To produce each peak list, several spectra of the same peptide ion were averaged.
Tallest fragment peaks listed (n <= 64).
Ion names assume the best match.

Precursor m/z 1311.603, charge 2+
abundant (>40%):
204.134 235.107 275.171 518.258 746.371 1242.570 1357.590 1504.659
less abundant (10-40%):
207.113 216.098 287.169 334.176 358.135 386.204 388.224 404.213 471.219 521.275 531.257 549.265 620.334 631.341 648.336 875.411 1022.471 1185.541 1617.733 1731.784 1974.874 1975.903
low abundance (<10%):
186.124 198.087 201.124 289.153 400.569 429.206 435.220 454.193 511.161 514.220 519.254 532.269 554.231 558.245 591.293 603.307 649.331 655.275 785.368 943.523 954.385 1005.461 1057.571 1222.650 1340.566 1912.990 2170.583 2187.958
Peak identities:
| m/z | ion |
|---|---|
| 186.124 | y2-H2O |
| 198.087 | internal TGG-H2O |
| 201.124 | internal VT |
| 204.134 | y2 |
| 207.113 | a2 |
| 216.098 | internal TGG |
| 235.107 | b2 |
| 275.171 | y3 |
| 334.176 | b3 |
| 358.135 | internal N(deam)QN |
| 386.204 | y4-H2O |
| 404.213 | y4 |
| 435.220 | b4 |
| 471.219 | internal N(deam)QNI |
| 518.258 | y5 |
| 519.254 | y5 M+1 |
| 521.275 | a6 |
| 531.257 | b6-H2O |
| 532.269 | b6-H2O M+1 |
| 549.265 | b6 |
| 620.334 | a7 |
| 631.341 | y6 |
| 648.336 | b7 |
| 649.331 | b7 M+1 |
| 746.371 | y7 |
| 875.411 | y8 |
| 1005.461 | b10 |
| 1022.471 | y9 |
| 1185.541 | y10 |
| 1242.570 | y11 |
| 1340.566 | y12-NH3 |
| 1357.590 | y12 |
| 1504.659 | y13 |
| 1617.733 | y14 |
| 1731.784 | y15 |
| 1974.874 | y17 |
| 1975.903 | y17 M+1 |
Sequence: AYVTGGVN(deam)QNIFN(deam)GYFEDLNEAGK [probable, 90%]; alternatively AYVTGGVNQN(deam)IFN(deam)GYFEDLNEAGK [outside chance, 5%]
The peaks do not settle the modification site.
Modifications: deamidation on N8 and deamidation on N13
Elemental formula: C117H168N28O41
Calculated monoisotopic mass: 2621.1922 Da
Matched intensity: 87%
Backbone bonds with an ion: 19 of 23
From protein: N-acetylneuraminate epimerase (nanM, P39371)
Organism: Escherichia coli
Residues whose order the peaks leave open: A1-Y2, N8-Q9, G23-K24

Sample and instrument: Material from Escherichia coli was analysed. Fragmentation was done with HCD.